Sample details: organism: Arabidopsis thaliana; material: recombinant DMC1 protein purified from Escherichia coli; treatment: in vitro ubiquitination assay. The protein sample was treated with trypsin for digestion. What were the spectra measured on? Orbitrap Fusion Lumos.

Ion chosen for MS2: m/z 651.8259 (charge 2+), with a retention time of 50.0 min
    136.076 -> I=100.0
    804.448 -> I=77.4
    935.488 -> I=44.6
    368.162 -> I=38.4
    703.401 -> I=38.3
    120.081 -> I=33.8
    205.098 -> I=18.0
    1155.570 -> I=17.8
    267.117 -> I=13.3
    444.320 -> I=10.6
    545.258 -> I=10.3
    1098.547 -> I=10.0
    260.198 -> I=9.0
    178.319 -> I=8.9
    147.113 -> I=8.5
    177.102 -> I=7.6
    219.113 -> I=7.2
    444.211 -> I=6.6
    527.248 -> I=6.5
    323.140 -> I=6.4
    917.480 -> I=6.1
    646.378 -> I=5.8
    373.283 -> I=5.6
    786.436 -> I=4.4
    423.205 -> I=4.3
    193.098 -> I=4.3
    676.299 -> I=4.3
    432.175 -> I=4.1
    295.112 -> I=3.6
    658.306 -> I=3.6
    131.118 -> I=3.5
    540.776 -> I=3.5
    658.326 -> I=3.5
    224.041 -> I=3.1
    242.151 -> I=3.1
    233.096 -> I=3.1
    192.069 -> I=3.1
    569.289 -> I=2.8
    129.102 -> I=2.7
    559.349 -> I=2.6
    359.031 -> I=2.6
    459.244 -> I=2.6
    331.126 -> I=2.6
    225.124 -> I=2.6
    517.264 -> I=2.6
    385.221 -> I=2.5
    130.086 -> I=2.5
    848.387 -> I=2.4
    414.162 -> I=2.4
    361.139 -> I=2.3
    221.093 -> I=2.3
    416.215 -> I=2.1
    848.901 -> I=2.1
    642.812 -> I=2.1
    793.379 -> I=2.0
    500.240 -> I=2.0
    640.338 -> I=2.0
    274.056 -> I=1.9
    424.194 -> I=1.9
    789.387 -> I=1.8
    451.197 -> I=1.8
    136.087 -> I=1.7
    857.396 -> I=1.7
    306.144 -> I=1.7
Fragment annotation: 120.081 is immonium F | 129.102 is y1-H2O | 130.086 is y1-NH3 | 136.076 is immonium Y | 147.113 is y1 | 177.102 is a2 | 193.098 is int GY-CO | 205.098 is b2 | 221.093 is int GY | 233.096 is int MT | 260.198 is y2 | 267.117 is int YM-CO | 295.112 is int YM | 331.126 is int GSDA | 361.139 is int TGSD | 368.162 is b3 | 373.283 is y3 | 444.320 is y4 | 459.244 is y9-H2O²⁺ | 540.776 is y10-H2O²⁺ | 559.349 is y5 | 569.289 is y11-H2O²⁺ | 646.378 is y6 | 703.401 is y7 | 786.436 is y8-H2O | 804.448 is y8 | 917.480 is y9-H2O | 935.488 is y9 | 1098.547 is y10 | 1155.570 is y11
Candidate: FGYMTGSDALIK
How sure: firm
Mods: none | Precursor mass error: +3.6 ppm | Matched intensity: 80% | Bond coverage: 11 of 11 | Observed mass: 1301.637 Da | Cleavage: one end was not made by the enzyme | Order taken from the database: none